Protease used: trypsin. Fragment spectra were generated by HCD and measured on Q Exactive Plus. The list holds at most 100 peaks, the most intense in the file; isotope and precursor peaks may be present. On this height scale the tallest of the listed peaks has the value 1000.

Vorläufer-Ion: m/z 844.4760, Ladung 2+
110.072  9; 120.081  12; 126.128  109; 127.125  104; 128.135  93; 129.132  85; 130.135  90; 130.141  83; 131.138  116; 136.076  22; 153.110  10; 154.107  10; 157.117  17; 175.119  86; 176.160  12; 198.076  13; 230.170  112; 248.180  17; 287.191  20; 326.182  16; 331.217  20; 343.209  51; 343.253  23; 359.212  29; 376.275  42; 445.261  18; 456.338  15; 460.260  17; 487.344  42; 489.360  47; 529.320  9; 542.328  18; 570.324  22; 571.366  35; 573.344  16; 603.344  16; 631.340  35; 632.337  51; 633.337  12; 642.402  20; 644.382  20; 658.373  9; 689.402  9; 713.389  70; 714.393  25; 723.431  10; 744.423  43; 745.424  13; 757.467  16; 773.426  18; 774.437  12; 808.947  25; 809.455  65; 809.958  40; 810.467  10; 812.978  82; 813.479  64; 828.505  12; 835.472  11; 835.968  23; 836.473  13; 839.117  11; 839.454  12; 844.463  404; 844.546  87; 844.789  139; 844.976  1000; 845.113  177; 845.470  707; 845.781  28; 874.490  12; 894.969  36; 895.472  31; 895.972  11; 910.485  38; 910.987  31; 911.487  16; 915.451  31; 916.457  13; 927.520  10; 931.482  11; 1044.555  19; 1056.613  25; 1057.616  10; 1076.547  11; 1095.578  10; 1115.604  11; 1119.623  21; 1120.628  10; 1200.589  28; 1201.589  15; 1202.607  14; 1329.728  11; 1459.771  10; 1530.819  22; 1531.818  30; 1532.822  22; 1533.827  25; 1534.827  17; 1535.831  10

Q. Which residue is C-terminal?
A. R, that is, arginine.

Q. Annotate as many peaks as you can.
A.
y1 +R: 175.119
y5: 632.337
y8 +ALD: 931.482
y10 +AL: 1115.604
y12 +TI: 1329.728
b1 +(tmt)-E: 359.212
b2 +T: 460.260
b3 +I: 573.344
b4 +A: 644.382
b5 +L: 757.467
b6 +A: 828.505
b8 +LD: 1056.613
a1: 331.217
parent-H2O^2: 835.472
parent-NH3^2: 835.968
tag ion: 230.170
tag reporter: 126.128
tag reporter: 127.125
tag reporter: 128.135
tag reporter: 129.132
tag reporter: 130.135
tag reporter: 130.141
tag reporter: 131.138
y5 M+1: 633.337
parent-NH3^2 M+1: 836.473
b8 M+1: 1057.616

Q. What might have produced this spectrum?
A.
1. (tmt)-ETIALALDLTQDR, secure

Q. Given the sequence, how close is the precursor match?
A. m/z (calc) = 844.4750; error = +1.2 ppm.